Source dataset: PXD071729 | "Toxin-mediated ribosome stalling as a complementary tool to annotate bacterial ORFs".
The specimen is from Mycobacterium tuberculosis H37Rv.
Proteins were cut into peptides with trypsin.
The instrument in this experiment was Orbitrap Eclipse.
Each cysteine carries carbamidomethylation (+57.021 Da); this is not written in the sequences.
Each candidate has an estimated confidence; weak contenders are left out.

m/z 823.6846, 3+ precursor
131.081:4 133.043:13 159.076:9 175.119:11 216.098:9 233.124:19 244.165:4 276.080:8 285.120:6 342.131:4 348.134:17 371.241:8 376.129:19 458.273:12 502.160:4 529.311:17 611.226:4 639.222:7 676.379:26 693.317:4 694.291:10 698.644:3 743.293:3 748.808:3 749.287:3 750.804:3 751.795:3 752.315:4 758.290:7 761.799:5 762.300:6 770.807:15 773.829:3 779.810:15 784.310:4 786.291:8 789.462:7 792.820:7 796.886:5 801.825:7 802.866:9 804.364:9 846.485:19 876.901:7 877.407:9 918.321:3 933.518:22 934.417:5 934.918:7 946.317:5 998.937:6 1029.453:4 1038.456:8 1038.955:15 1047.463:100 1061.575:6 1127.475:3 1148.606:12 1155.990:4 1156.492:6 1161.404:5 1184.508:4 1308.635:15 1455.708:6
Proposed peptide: TGGCPEDCHFCSQSGLFASPVR - 0.99
PTMs: only the fixed ones
Formula: C102H153N31O35S3
Calculated monoisotopic mass: 2468.0307 Da
Error: +0.5 ppm
Share of listed intensity explained: 72%
Bond coverage: 20 of 21
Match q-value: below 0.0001
Organism: Mycobacterium tuberculosis
Order not fixed by the main ion series: P20-V21
Peaks accounted for:
ion	m/z
y18^2+	1047.463
y6	676.379
y9	933.518
b4	376.129
y8	846.485
y5	529.311
a4	348.134
y12	1308.635
y18-NH3^2+	1038.955
imm C(cam)	133.043
y4	458.273
y11	1148.606
y1	175.119
y15^2+ M+1	877.407
b3	216.098
b2	159.076
int. PEDCHF	786.291
y3	371.241
y18-H2O^2+	1038.456
y15^2+	876.901
y7	789.462
int. PEDCH	639.222
y16^2+ M+1	934.918
y20^2+ M+1	1156.492
y10	1061.575
y13	1455.708
y17^2+	998.937
y14^2+	796.886
y16^2+	934.417
b10	1161.404
y20^2+	1155.990
a2	131.081
y21^2+	1184.508
int. CPED	502.160
int. PED	342.131
y19^2+	1127.475